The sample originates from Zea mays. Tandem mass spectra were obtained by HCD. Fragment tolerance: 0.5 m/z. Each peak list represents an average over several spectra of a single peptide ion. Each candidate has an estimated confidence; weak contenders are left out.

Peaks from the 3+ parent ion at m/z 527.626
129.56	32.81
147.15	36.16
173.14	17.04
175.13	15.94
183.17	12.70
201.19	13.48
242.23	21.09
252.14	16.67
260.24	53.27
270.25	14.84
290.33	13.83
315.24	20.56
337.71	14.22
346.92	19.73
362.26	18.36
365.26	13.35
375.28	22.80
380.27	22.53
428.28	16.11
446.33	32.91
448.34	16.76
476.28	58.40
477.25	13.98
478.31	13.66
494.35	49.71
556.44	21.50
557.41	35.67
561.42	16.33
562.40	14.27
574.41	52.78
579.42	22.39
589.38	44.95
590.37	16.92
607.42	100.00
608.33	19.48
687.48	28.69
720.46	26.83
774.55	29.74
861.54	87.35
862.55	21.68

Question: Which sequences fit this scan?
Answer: {"ELHNLISSLQADIK": "secure, 99%"}

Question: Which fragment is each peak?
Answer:
607.42 → b5
861.54 → y8
476.28 → b4-H2O
260.24 → y2
574.41 → y5
494.35 → b4
589.38 → b5-H2O
147.15 → y1
446.33 → y4
774.55 → y7
687.48 → y6
720.46 → b6
375.28 → y3
380.27 → b3
579.42 → a5
862.55 → y8 13C
556.44 → y5-H2O
242.23 → y2-H2O
608.33 → b5 13C
362.26 → b3-H2O
428.28 → y4-H2O

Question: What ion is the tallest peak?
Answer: The signal at m/z 607.42 is annotated b5: the first 5 residues (ELHNL), charge 1+.